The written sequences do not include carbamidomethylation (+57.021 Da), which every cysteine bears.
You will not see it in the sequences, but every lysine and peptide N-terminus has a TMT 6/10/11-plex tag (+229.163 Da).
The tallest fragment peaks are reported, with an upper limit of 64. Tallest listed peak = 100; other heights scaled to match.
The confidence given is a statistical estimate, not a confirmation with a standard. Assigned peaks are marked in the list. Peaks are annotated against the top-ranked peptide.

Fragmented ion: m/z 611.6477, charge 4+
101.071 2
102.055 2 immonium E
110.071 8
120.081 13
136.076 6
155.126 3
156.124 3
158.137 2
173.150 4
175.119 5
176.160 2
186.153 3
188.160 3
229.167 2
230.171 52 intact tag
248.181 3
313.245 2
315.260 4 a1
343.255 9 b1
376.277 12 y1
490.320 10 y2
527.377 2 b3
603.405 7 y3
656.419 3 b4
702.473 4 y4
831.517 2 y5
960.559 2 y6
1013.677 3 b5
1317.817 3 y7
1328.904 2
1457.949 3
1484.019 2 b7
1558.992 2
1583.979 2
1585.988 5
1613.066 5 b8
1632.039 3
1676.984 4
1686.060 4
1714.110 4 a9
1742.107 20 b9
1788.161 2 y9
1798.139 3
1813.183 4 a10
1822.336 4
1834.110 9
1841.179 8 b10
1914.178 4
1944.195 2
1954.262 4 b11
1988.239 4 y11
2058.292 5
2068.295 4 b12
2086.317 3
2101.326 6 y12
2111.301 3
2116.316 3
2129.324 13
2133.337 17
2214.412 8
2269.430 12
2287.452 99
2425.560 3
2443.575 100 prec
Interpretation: LLAEKLKEEVINK (99%)
Formula: C101[13C]16H203N21[15N]4O29
Precursor error: +0.8 ppm
Source protein: Cilia- and flagella-associated protein 36 (CFAP36, Q96G28)
Location: 330-342
Observed mass: 2442.562 Da
Order not shown by the fragments: none

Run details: Sample origin: Homo sapiens. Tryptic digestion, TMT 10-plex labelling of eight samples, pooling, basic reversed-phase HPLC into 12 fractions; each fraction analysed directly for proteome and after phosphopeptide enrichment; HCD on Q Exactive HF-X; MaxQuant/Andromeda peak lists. Conditions of this sample: strain: iPSC line with NKX2-1 GFP and SFTPC tdTomato reporters; material: iPSC-derived alveolar epithelial type 2 cells; genotype: doxycycline-inducible KRAS G12D in AAVS1; extract: whole proteome; tmt mix: doxycycline vs vehicle. enzyme=trypsin. Data acquired on Q Exactive HF-X. The peak lists were processed by MaxQuant, which moves fragments of known charge to their 1+ m/z.